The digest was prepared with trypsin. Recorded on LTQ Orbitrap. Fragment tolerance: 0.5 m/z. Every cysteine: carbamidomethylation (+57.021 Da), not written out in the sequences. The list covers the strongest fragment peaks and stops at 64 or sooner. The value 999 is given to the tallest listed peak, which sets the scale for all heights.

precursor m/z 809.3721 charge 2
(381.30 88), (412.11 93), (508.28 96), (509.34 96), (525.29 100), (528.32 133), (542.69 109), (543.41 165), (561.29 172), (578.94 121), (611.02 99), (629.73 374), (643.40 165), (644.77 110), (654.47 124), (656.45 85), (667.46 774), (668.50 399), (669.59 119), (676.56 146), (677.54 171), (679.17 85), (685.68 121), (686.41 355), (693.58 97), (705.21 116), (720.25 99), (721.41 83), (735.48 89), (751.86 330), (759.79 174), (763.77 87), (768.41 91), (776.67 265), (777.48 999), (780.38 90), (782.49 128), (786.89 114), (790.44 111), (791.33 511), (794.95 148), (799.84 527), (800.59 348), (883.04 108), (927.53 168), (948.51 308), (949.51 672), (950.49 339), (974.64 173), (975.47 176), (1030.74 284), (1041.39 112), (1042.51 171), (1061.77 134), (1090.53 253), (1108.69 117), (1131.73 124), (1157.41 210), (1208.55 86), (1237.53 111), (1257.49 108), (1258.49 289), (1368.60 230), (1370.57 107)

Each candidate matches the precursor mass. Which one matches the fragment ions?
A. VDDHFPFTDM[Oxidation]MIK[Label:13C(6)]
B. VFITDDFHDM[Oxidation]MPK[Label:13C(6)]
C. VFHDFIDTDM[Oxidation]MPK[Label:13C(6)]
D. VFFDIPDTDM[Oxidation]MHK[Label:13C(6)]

Select B (VFITDDFHDM[Oxidation]MPK[Label:13C(6)]). b and y ions matched to peaks: 4 for A, 16 for B, 9 for C and 3 for D.

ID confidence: 0.95
Competing matches: VFITDDFHDMM[Oxidation]PK[Label:13C(6)] 0.05
Fragment ions (first sequence):
y(3) 381.30
y(4) 528.32
y(5) 643.40
y(6) 780.38
y(7) 927.53
y(8) 1042.51
y(9) 1157.41
y(10) 1258.49
y(10)(2+) 629.73
y(11)(2+) 686.41
b(8) 975.47
b(9) 1090.53
b(10) 1237.53
b(11) 1368.60